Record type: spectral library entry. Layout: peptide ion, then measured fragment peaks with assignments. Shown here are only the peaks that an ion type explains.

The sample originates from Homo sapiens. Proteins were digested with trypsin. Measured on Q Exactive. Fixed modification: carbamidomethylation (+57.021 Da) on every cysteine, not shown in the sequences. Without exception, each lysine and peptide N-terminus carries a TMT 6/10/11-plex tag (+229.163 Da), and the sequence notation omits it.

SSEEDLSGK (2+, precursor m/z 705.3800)
230.170 [999] = intact tag; 289.207 [20] = a1; 317.202 [22] = b1; 376.239 [13] = a2; 376.275 [282] = y1
404.233 [13] = b2; 433.296 [20] = y2; 520.327 [21] = y3; 533.274 [11] = b3; 633.413 [39] = y4
662.316 [12] = b4; 777.345 [71] = b5; 890.427 [13] = b6; 977.460 [11] = b7
P(correct): 99%